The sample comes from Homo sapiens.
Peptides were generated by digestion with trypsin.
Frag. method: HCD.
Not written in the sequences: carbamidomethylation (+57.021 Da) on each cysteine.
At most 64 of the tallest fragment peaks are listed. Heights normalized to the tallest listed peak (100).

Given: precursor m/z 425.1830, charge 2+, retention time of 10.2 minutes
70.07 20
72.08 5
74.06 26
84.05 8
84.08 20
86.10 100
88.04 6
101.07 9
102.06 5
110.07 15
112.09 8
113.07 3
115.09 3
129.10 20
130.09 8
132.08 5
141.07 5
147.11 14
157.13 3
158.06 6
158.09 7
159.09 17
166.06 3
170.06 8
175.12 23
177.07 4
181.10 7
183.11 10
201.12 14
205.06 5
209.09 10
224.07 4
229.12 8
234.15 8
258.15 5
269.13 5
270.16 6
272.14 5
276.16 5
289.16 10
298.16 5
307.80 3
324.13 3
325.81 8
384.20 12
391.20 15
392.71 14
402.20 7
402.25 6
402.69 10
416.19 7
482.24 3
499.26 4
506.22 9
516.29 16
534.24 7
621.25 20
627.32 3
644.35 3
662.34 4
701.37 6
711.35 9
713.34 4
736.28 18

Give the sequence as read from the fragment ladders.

The precursor's neutral mass is 848.351 Da, given m/z 425.1830 and charge 2+.

Take water plus a proton (19.018) as the start and read the y series from the C-terminus:
y1 175.12: +156.10 = R
y3 391.20: +216.08 = possibly D + T, or E + S
y4 506.22: +115.02 = D
y5 621.25: +115.03 = D
y6 736.28: +115.03 = D
The gap from the last y ion to the whole peptide (MH+) is 113.08, which corresponds to L/I

Combined: LDDD[gap 216.08]R. These steps give only the mass of each gap. Any L could be I.

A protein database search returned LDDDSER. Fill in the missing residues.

SE weighs 216.075, for the gap of 216.08.
Its calculated mass is 848.351 Da, and the precursor gives 848.351.

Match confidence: 0.99
Peak identities: 84.05 [imm E-H2O]; 86.10 [imm L/I]; 88.04 [imm D]; 102.06 [imm E]; 112.09 [imm R-NH3]; 158.09 [y1-NH3]; 175.12 [y1]; 201.12 [a2]; 229.12 [b2]; 391.20 [y3]; 506.22 [y4]; 621.25 [y5]; 736.28 [y6]